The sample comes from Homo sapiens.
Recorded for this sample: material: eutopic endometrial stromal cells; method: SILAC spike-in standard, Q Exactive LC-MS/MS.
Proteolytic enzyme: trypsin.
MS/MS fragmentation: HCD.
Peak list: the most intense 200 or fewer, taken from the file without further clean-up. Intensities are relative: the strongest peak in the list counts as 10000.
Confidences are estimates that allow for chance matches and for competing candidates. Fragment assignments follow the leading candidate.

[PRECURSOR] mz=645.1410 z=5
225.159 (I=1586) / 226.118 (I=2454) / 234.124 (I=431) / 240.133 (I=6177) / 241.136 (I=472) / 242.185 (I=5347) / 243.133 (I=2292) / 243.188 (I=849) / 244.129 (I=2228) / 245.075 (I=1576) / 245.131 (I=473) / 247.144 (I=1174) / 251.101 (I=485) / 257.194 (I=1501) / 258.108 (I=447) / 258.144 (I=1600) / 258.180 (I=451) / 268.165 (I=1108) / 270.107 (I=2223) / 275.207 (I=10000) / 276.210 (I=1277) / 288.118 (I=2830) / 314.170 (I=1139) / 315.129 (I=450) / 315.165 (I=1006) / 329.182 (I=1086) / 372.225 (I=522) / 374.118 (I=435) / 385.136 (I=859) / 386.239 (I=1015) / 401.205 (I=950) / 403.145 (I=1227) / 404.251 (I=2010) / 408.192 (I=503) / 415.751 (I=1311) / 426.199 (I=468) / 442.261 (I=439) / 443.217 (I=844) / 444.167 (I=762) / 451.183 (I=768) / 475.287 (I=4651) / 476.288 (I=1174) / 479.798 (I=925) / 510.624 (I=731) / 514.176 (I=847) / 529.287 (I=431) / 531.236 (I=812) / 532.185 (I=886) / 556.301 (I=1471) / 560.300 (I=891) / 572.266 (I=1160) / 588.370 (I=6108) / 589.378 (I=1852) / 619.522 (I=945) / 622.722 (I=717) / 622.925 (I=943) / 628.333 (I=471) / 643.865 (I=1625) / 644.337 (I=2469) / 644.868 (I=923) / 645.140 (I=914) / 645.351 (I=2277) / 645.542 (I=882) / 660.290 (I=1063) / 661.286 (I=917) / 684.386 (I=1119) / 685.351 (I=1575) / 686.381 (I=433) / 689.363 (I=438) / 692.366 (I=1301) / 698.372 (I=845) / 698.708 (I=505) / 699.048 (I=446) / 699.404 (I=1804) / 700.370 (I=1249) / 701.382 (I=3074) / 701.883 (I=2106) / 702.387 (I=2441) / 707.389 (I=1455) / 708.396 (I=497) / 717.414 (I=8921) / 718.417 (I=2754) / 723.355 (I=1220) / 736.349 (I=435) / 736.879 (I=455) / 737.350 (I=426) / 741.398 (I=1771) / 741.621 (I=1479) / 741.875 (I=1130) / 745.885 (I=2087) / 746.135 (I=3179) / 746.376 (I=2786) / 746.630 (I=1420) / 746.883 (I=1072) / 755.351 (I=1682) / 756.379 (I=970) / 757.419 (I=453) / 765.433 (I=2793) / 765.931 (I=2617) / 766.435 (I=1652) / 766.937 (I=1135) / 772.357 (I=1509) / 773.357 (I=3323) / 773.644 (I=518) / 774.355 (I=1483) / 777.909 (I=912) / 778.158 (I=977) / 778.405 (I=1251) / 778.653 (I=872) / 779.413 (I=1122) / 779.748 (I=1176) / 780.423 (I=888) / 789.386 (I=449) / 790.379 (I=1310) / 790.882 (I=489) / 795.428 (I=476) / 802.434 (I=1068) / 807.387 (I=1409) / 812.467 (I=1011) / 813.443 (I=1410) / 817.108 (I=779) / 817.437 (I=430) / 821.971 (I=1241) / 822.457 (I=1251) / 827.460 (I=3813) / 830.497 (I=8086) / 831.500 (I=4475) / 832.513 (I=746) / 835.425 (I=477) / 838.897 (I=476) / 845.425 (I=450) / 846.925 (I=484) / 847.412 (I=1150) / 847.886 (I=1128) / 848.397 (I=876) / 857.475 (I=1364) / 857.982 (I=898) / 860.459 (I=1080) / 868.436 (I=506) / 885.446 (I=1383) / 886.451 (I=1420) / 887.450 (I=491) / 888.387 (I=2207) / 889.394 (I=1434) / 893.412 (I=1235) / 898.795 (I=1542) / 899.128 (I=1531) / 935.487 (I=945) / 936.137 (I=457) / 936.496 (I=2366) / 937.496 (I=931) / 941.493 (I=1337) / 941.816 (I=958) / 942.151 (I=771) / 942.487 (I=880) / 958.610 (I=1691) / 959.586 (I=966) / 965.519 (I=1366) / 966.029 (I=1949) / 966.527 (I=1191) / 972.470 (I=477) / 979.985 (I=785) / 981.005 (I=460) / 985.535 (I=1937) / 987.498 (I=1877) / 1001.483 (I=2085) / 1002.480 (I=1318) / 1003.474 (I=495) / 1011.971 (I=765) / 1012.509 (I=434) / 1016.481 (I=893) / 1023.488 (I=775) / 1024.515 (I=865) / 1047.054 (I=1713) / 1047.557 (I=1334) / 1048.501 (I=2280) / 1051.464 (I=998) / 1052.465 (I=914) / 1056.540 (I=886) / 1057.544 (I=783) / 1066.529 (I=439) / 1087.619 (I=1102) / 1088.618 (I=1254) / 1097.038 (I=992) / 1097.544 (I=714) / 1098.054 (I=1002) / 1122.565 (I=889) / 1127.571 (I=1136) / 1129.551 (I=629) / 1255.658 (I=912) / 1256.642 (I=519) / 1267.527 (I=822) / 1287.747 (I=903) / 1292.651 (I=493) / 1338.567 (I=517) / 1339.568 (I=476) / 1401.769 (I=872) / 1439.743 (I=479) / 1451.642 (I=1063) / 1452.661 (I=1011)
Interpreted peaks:
- b2-NH3, 225.159
- internal EK-H2O, 240.133
- internal EK-H2O isotope, 241.136
- b2, 242.185
- internal EL, 243.133
- b2 isotope, 243.188
- internal DK, 244.129
- internal ED, 245.075
- internal DK isotope, 245.131
- internal YS, 251.101
- y2-H2O, 257.194
- internal QE, 258.108
- internal EK, 258.144
- y2-NH3, 258.180
- internal GTE-H2O, 270.107
- y2, 275.207
- y2 isotope, 276.210
- internal GTE, 288.118
- internal EAL, 314.170
- internal DAQ, 315.129
- internal KDA, 315.165
- internal AEK, 329.182
- internal EDE, 374.118
- y3-H2O, 386.239
- internal SEAL, 401.205
- internal GTED, 403.145
- y3, 404.251
- y7^2, 415.751
- internal YSEA, 451.183
- y4, 475.287
- y4 isotope, 476.288
- y8^2, 479.798
- y13^3, 510.624
- y5, 588.370
- y5 isotope, 589.378
- prec^5, 645.140
- y12-H2O^2, 692.366
- y18^3, 698.372
- y18^3 isotope, 698.708
- y18^3 2nd isotope, 699.048
- y6-H2O, 699.404
- y12^2, 701.382
- y12^2 isotope, 701.883
- y12^2 2nd isotope, 702.387
- y6, 717.414
- y6 isotope, 718.417
- b7-H2O, 755.351
- y13^2, 765.433
- y13^2 isotope, 765.931
- y13^2 2nd isotope, 766.435
- y13^2 3rd isotope, 766.937
- b7, 773.357
- b7 isotope, 774.355
- b14^2, 790.379
- b14^2 isotope, 790.882
- y21^3, 817.108
- y21^3 isotope, 817.437
- y14^2, 821.971
- y7, 830.497
- y7 isotope, 831.500
- b15^2, 846.925
- y15^2, 857.475
- y15^2 isotope, 857.982
- b8-H2O, 868.436
- b8, 886.451
- b8 isotope, 887.450
- y24^3, 941.493
- y17^2, 965.519
- y17^2 isotope, 966.029
- y17^2 2nd isotope, 966.527
- b9, 1001.483
- b9 isotope, 1002.480
- y18^2, 1047.054
- y18^2 isotope, 1047.557
- y9, 1087.619
- y9 isotope, 1088.618
- b11, 1292.651
- y12, 1401.769
Suggested sequence: LKGTEDELDKYSEALKDAQEKLELAEKK [99%]
Modifications: none; Elemental formula: C140H233N35O51; Theoretical neutral mass: 3220.6715 Da; Bond coverage: 19 of 27; Observed mass: 3220.669 Da; Stretches of unproven order: L1-K2, G3-T4, E5-E7, S12-E13, D17-Q19